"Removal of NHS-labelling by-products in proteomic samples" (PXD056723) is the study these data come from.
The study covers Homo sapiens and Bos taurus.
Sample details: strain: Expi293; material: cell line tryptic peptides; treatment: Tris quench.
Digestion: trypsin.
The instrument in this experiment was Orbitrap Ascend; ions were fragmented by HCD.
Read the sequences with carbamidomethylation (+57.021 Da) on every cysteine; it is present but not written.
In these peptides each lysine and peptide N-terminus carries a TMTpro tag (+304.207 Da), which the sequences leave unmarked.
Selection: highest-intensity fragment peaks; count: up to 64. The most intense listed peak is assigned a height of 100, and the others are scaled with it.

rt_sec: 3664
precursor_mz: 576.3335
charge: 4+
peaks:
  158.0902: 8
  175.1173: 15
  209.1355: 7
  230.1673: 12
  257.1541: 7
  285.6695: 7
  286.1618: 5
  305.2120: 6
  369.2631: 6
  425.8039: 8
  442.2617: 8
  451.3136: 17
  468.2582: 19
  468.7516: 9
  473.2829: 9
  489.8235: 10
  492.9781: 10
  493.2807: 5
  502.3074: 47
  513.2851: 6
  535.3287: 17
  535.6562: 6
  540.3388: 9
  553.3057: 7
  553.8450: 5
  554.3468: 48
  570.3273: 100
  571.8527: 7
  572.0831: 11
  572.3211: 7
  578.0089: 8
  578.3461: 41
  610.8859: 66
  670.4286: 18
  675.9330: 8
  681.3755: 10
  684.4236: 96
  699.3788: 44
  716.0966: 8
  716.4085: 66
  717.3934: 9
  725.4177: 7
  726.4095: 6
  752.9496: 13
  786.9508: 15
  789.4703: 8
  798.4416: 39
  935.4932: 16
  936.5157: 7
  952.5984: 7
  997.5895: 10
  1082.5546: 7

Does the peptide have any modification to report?
None.

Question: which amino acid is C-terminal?
R, arginine.

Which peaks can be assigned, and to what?
m/z 158.0902: y1-NH3
m/z 175.1173: y1
m/z 285.6695: y5^2
m/z 305.2120: whole tag
m/z 369.2631: b1^2
m/z 425.8039: b2^2
m/z 468.2582: y8^2
m/z 473.2829: y4
m/z 489.8235: b3^2
m/z 502.3074: b7^3
m/z 535.3287: b8^3
m/z 553.3057: y5-NH3
m/z 554.3468: b4^2
m/z 570.3273: y5
m/z 572.0831: precursor-NH3^4
m/z 578.3461: b9^3
m/z 610.8859: b5^2
m/z 681.3755: y6-H2O
m/z 684.4236: b6^2
m/z 699.3788: y6
m/z 752.9496: b7^2
m/z 798.4416: y7
m/z 935.4932: y8
m/z 1082.5546: y9

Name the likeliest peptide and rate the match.
1) KIQELFHVEPGLQR | 90%

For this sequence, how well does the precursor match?
m/z (calc) = 576.3436; error = -17.6 ppm.